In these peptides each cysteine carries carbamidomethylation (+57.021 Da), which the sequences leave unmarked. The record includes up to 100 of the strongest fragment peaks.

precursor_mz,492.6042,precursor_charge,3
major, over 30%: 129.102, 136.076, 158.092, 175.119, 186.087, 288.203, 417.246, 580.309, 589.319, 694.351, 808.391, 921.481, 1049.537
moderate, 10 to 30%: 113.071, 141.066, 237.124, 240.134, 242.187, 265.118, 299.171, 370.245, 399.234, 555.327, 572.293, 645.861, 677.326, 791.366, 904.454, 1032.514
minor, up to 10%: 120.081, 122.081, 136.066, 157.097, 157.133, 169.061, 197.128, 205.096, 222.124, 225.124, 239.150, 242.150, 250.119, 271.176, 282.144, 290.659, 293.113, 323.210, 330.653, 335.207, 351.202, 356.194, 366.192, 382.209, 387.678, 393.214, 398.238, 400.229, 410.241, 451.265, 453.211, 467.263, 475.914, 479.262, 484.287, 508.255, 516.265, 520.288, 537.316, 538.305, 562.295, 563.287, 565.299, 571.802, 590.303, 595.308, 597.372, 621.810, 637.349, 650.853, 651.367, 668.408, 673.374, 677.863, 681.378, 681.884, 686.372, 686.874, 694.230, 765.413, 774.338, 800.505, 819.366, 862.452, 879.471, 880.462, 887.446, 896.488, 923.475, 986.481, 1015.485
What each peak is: y1+ 175.119, y2+ 288.203, y3+ 417.246, y4+ 580.309, y4++ 290.659, y5+ 694.351, y6+ 808.391, y7+ 921.481, y8+ 1049.537, y9++ 589.319, y9+++ 393.214, y10++ 645.861, y11++ 681.378, b2+ 186.087, b3+ 299.171, b5+ 555.327, b6+ 668.408, b8+ 896.488, y3-H2O+ 399.234, y4-H2O+ 562.295, y4-NH3+ 563.287, y5-NH3+ 677.326, y6-NH3+ 791.366, y7-NH3+ 904.454, y8-NH3+ 1032.514, y8-H2O++ 516.265, y10-NH3++ 637.349, b2-NH3+ 169.061, b3-NH3+ 282.144, b4-NH3+ 410.241, b5-H2O+ 537.316, b8-NH3+ 879.471, a2+ 158.092, a3+ 271.176, int. QL 242.150, int. IK 242.187, int. YE-CO 265.118, int. YE 293.113, int. QLN 356.194, int. IKQ 370.245, int. KQLN 484.287, imm(Y) 136.076
Putative IDs: {"NAIKQLNNYEIR": "almost certain, 99%"}
Monoisotopic mass: 1474.7892 Da
Matched intensity: 73%
Bonds covered: 11 of 11
Taxon: Homo sapiens
Observed mass: 1474.791 Da

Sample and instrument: The sample material stems from Homo sapiens. Digestion was done with trypsin. Precursor fragmentation: HCD.